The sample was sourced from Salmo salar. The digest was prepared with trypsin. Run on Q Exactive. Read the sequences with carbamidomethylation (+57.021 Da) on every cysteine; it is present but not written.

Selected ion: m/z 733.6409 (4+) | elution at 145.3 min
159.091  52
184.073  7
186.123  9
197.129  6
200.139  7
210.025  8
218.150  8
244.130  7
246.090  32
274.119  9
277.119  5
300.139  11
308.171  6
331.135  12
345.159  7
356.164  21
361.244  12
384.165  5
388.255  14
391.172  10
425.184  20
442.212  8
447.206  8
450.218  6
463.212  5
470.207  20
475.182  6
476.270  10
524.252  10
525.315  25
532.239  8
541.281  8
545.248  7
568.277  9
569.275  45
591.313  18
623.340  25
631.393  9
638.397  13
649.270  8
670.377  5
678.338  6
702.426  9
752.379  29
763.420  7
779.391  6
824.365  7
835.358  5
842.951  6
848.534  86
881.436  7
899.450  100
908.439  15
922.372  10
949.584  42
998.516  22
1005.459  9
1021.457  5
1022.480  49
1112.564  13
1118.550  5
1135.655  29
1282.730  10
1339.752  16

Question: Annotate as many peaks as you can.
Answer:
- 218.150: y2
- 388.255: y4
- 525.315: y5
- 638.397: y6
- 848.534: y8
- 949.584: y9
- 1135.655: y10
- 1282.730: y11
- 1339.752: y12
- 670.377: y12++
- 763.420: y13++
- 244.130: b2
- 591.313: b5
- 678.338: b6
- 779.391: b7
- 908.439: b8
- 1022.480: b9
- 568.277: b10++
- 200.139: y2-H2O
- 1005.459: b9-NH3
- 274.119: int(SW)
- 308.171: int(LHG)
- 631.393: int(PLLHGL)
- 159.091: imm(W)

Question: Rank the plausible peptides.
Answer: KDSFISTENLLASWGFWTPLLHGLAK (confidence 0.99)

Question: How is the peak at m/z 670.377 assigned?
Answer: m/z 670.377, ion y12++, the last 12 residues (GFWTPLLHGLAK), charge 2+.